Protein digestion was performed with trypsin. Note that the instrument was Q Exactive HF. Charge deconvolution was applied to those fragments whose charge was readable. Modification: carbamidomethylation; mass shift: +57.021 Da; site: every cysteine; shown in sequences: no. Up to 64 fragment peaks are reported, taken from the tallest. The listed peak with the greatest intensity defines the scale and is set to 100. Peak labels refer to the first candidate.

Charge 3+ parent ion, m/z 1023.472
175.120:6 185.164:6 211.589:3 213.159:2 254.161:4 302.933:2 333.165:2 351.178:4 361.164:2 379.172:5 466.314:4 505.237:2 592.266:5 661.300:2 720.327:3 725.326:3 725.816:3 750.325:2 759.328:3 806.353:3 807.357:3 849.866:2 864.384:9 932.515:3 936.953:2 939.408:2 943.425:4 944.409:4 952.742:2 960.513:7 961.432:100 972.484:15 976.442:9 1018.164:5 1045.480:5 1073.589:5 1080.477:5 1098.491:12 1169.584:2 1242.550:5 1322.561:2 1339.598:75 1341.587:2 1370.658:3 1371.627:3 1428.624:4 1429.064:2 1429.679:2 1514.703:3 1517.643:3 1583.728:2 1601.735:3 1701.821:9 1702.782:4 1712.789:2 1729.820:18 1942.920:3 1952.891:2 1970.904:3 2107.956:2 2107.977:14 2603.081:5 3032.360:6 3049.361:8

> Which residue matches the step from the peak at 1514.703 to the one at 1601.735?
Observed 87.032, residue mass 87.032, matched to serine (S).

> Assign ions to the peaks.
y1 = 175.120; y5 = 505.237; y6 = 592.266; y7 = 720.327; y8 = 807.357; y9 = 864.384; y10 = 961.432; y11 = 1098.491; y13 = 1242.550; y14 = 1339.598; y17++ = 806.353; y18++ = 849.866; y29 = 2603.081; y31++ = 1428.624; b2 = 213.159; b4 = 466.314; b13 = 1169.584; b15 = 1370.658; b17 = 1514.703; b18 = 1601.735; b19 = 1729.820; b22 = 1970.904; b23 = 2107.977; y10-H2O = 943.425; y10-NH3 = 944.409; y11-H2O = 1080.477; y14-NH3 = 1322.561; y14-H2O++ = 661.300; y15-H2O++ = 725.326; y15-NH3++ = 725.816; b18-H2O = 1583.728; b19-NH3 = 1712.789; b22-H2O = 1952.891; b23-H2O++ = 1045.480; a2 = 185.164; a19 = 1701.821; a22 = 1942.920; int PR = 254.161; int PGSH = 379.172

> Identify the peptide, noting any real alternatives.
LVPRPGSGSSSGSSNSGSQPGSHPGSQSGSGER 0.99

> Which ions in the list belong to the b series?
b2, b4, b13, b15, b17, b18, b19, b22 and b23.

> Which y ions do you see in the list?
y1, y5, y6, y7, y8, y9, y10, y11, y13, y14, y17, y18, y29 and y31.

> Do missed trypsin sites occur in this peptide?
Missed cleavages: none.

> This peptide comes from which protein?
non-specific serine/threonine protein kinase (Map4k4, A0A9J7EZ53), residues 749 to 781; number of other genes with the same peptide: 1.